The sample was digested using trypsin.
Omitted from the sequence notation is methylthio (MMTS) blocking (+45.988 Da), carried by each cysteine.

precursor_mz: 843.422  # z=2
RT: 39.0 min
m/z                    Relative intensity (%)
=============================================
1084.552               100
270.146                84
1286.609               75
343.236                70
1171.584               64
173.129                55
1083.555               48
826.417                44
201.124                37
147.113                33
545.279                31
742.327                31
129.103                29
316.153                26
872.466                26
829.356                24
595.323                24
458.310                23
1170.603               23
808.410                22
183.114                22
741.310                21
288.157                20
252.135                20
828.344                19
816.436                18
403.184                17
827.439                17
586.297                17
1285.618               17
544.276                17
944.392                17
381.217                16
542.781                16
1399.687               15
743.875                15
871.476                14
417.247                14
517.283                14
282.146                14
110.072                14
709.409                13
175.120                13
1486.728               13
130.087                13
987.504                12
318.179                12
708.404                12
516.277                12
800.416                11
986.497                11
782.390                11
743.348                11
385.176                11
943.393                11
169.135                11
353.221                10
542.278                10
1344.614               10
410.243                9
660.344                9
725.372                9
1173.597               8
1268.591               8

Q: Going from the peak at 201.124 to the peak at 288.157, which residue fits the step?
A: A gap of 87.033 fits serine (S), residue mass 87.032.

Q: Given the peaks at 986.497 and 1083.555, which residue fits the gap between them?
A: Observed difference: 97.058. Matching residue: proline (P). Residue mass: 97.053.

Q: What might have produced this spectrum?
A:
  LSSLDSPDYLHDPVK, probability 0.99

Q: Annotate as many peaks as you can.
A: immonium H at 110.072 | y(1)-H2O+ at 129.103 | y(1)-NH3+ at 130.087 | y(1)+ at 147.113 | a(2)+ at 173.129 | b(2)-H2O+ at 183.114 | b(2)+ at 201.124 | b(3)-H2O+ at 270.146 | b(3)+ at 288.157 | internal SLD at 316.153 | y(3)+ at 343.236 | internal SSLD at 403.184 | y(9)++ at 542.278 | y(5)+ at 595.323 | y(6)+ at 708.404 | y(7)+ at 871.476 | y(8)+ at 986.497 | y(8)+ isotope at 987.504 | y(9)+ at 1083.555 | y(11)-NH3+ at 1268.591 | y(11)+ at 1285.618

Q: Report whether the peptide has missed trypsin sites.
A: None.